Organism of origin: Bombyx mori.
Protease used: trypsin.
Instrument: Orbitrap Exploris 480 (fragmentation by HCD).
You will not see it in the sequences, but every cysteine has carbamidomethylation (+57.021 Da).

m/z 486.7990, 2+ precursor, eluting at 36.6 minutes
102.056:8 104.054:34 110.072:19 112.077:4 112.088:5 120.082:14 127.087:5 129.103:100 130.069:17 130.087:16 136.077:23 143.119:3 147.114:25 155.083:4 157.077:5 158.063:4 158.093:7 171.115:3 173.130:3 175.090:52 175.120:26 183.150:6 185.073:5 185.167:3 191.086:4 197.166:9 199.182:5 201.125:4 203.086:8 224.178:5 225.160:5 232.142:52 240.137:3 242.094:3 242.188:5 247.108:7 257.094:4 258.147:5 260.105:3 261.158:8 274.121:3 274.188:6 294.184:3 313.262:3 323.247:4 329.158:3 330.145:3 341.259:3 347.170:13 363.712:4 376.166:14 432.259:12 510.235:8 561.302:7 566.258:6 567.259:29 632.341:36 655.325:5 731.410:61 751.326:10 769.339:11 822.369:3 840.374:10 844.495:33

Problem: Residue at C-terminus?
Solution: Arginine, R.

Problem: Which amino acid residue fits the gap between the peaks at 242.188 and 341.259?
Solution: The match is valine (V): gap 99.071, residue mass 99.068.

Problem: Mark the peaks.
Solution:
mz,ion
731.410,y7
632.341,y6
844.495,y8
175.120,y1
432.259,y4
102.056,E immonium
158.093,y1-NH3
561.302,y5
112.088,R-NH3 immonium
224.178,b2-H2O
225.160,b2-NH3
242.188,b2
258.147,int SGL
323.247,b3-H2O
341.259,b3
240.137,int SGL-H2O
313.262,a3

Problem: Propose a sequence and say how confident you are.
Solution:
- KLVAESGLR 99%

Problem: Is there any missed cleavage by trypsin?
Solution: The number of missed sites is 1: after K1.

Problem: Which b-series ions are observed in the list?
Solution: b2 and b3.